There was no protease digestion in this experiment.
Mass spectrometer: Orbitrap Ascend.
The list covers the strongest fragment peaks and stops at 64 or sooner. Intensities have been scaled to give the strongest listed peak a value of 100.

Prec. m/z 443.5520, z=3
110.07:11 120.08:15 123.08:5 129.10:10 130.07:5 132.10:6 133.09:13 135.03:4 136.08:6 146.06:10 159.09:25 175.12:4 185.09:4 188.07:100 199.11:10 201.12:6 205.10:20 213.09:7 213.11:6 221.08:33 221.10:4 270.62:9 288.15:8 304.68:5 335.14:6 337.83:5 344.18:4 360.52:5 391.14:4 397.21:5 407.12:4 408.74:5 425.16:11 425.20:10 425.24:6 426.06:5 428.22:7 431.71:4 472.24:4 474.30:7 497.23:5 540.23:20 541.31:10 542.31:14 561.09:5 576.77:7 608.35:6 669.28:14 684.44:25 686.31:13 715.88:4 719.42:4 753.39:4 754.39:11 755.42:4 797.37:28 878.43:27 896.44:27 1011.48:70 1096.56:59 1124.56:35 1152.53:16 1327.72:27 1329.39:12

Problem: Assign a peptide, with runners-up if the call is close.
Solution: {"RMHDEKVDLW": 0.99}

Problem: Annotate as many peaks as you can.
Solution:
205.10: y1
288.15: b2
425.20: b3
213.11: b3²⁺
540.23: b4
270.62: b4²⁺
669.28: b5
335.14: b5²⁺
797.37: b6
896.44: b7
1011.48: b8
1124.56: b9
878.43: b7-H2O
497.23: b8-H2O²⁺
397.21: a3
1096.56: a9
472.24: internal DEKV
110.07: immonium H
159.09: immonium W